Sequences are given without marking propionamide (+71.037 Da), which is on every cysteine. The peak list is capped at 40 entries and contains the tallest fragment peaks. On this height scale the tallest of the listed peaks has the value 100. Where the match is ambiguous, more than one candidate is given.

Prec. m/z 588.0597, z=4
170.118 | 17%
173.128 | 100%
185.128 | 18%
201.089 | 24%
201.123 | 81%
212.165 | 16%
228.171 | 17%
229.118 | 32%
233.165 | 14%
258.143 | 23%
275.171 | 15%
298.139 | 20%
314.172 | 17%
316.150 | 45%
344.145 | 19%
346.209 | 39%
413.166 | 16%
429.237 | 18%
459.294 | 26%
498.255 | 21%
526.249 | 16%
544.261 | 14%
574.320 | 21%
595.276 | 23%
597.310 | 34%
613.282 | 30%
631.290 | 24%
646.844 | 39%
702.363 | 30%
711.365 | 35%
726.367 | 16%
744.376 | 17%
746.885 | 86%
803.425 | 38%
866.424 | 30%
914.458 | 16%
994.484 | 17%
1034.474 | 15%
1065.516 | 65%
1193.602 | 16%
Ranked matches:
1. SLDLDSIIAEVKAQYEDIAQK: 99%
PTMs: none
Elemental formula: C103H169N25O37
Monoisotopic mass: 2348.2111 Da
Explained intensity: 90%
From protein: Keratin, type II cytoskeletal 1 (KRT1, P04264)
Protein positions: 344-364
Taxon: Homo sapiens
Measured neutral mass: 2348.210 Da
Residues whose order the peaks leave open: S1-L2, Y15-E16, Q20-K21
Peak annotations: 173.128 [a2+], 185.128 [int(IA)], 201.089 [int(AE)], 201.123 [b2+], 228.171 [int(VK)], 229.118 [int(LD)], 258.143 [y2-NH3+], 275.171 [y2+], 298.139 [b3-H2O+], 314.172 [int(IAE)], 316.150 [b3+], 344.145 [int(DLD)], 346.209 [y3+], 429.237 [b4+], 459.294 [y4+], 498.255 [y13+++], 526.249 [b5-H2O+], 544.261 [b5+], 574.320 [y5+], 597.310 [y10++], 613.282 [b6-H2O+], 631.290 [b6+], 646.844 [y11++], 702.363 [y12-H2O++], 711.365 [y12++], 726.367 [b7-H2O+], 744.376 [b7+], 746.885 [y13++], 803.425 [y14++], 866.424 [y7+], 994.484 [y8+], 1065.516 [y9+], 1193.602 [y10+]

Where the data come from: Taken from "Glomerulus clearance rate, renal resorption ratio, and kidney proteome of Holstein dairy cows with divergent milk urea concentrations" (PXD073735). Source organism: Bos taurus. Recorded for this sample: strain: German Holstein; material: kidney cortex and medulla; medium: total mixed ration, 15% crude protein. The protease used was trypsin. Data were collected on Q Exactive HF.